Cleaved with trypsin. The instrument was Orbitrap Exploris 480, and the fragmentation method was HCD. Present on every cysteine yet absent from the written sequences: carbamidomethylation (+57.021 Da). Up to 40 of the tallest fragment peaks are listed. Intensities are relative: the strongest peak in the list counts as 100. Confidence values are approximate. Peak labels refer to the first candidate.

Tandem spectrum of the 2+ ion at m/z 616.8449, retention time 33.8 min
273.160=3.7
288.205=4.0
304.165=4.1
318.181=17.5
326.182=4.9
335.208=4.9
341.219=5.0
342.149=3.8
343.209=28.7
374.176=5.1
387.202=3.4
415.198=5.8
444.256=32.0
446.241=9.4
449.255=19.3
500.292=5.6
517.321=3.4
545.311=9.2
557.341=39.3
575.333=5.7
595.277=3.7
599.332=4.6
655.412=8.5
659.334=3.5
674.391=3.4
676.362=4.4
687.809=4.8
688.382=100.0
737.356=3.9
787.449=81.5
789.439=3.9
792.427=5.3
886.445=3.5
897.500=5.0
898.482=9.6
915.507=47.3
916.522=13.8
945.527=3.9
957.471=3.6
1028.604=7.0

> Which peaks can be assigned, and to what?
343.209 y3 +PAR, 444.256 y4 +T, 557.341 y5 +L, 688.382 y6 +M, 787.449 y7 +V, 915.507 y8 +Q, 1028.604 y9 +L, 318.181 b3 +GFL, 446.241 b4 +Q, 545.311 b5 +V, 789.439 b7 +ML, 326.182 y3-NH3, 897.500 y8-H2O, 898.482 y8-NH3, 449.255 y8-H2O²⁺, 341.219 int(LQV)

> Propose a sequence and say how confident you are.
GFLQVMLTPAR [99%]